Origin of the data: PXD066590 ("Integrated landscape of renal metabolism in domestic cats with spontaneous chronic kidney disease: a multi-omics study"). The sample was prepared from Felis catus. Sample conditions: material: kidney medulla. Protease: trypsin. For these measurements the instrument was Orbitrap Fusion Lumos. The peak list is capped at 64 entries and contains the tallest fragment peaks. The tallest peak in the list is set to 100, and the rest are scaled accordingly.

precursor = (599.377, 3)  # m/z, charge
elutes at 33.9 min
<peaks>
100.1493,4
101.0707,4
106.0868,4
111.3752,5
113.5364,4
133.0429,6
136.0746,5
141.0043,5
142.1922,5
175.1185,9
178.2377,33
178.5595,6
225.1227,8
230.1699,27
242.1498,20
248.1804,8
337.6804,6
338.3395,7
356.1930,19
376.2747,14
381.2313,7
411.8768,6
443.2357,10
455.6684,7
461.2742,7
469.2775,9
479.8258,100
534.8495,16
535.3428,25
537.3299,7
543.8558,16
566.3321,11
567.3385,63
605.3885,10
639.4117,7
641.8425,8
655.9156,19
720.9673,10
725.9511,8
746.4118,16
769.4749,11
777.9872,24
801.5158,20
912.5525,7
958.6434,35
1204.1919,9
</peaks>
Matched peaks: 376.2747 -> y(1)+ +K[TMT6plex] | 958.6434 -> y(5)+ | 479.8258 -> y(5)++ | 543.8558 -> y(6)++ +Q | 720.9673 -> y(9)++ +LQL | 777.9872 -> y(10)++ +N | 242.1498 -> b(2)+ +LQ | 356.1930 -> b(3)+ +N | 469.2775 -> b(4)+ +L | 535.3428 -> y(6)-NH3++ | 655.9156 -> y(8)-NH3++ | 769.4749 -> y(10)-NH3++ | 225.1227 -> b(2)-NH3+ | 101.0707 -> immonium Q | 230.1699 -> tag ion
Proposed peptide: LQNLQLQPGK[TMT6plex]AK[TMT6plex], probability 99%
Formula: C75[13C]8H144N20[15N]2O21 | Monoisotopic mass: 1795.1085 Da | Intensity explained: 51% | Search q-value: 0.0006 | Protein: Sterol carrier protein 2 (SCP2, A0ABI7ZBT2) | Position in protein: 550-561 | Neutral mass: 1795.109 Da